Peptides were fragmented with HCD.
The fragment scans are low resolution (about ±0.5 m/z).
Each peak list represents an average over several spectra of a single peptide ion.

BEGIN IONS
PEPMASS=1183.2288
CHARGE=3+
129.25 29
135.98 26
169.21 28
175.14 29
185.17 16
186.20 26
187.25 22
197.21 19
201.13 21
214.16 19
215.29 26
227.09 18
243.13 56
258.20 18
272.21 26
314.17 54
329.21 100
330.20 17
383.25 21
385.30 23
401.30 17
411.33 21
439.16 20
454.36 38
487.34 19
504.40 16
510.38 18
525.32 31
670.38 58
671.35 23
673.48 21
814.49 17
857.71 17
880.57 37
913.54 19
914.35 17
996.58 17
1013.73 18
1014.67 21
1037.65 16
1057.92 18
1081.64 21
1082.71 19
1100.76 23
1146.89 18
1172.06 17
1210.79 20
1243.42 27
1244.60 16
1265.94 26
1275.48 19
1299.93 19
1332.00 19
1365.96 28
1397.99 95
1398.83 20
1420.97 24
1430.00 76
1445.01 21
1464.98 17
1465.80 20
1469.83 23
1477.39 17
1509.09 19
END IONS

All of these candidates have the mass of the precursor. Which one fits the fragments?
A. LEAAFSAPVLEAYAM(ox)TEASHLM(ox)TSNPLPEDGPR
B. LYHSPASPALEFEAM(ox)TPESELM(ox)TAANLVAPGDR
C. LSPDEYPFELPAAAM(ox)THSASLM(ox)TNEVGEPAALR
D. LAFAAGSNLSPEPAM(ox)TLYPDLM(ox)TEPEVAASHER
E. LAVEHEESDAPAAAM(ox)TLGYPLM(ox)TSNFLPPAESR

Answer: A (LEAAFSAPVLEAYAM(ox)TEASHLM(ox)TSNPLPEDGPR).

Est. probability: 0.99
Assignments: 329.21: y3, 1430.00: y26^2, 670.38: y6, 243.13: b2, 314.17: b3, 880.57: y8, 175.14: y1, 272.21: y2, 135.98: Imm-Y, 385.30: b4, 671.35: y6 iso1, 1081.64: y10, 1210.79: y22^2, 1275.48: y23^2, 1332.00: y24^2, 1509.09: y28^2, 1057.92: y19^2